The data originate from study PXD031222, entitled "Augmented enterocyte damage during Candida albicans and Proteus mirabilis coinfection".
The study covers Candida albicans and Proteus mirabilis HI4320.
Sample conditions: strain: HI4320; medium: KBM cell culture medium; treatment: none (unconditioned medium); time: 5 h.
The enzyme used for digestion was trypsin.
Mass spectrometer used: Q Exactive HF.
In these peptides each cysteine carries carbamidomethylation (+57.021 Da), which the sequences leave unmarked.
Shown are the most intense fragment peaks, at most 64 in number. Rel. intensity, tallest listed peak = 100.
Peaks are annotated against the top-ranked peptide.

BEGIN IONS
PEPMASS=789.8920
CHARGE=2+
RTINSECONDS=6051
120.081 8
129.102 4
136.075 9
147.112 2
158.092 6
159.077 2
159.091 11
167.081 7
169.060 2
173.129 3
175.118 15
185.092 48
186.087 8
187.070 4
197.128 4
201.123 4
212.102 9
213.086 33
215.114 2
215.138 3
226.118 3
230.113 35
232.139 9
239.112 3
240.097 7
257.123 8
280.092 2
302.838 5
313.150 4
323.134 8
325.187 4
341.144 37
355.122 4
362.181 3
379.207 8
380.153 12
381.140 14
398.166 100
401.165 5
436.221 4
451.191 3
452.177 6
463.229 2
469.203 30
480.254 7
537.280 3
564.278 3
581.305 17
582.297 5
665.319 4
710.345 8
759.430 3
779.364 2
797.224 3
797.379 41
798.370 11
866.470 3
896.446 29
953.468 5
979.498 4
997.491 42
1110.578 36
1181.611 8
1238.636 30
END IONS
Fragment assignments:
175.118  y1
232.139  y2
379.207  y3
480.254  y4
581.305  y5
710.345  y6
797.379  y7
896.446  y8
997.491  y9
1110.578  y10
1181.611  y11
1238.636  y12
213.086  b2
341.144  b3
398.166  b4
469.203  b5
158.092  y1-NH3
215.114  y2-NH3
362.181  y3-NH3
463.229  y4-NH3
779.364  y7-H2O
323.134  b3-H2O
380.153  b4-H2O
381.140  b4-NH3
451.191  b5-H2O
452.177  b5-NH3
564.278  b6-H2O
665.319  b7-H2O
185.092  a2
313.150  a3
173.129  internal-TV-CO
186.087  internal-QG
197.128  internal-LT-H2O
201.123  internal-TV
215.138  internal-LT
257.123  internal-AQG
120.081  Imm-F
Ranked matches:
#1 [Delta:H(2)C(2)]-DAQGALTVSETTFGR: 55%
Measured neutral mass: 1577.769 Da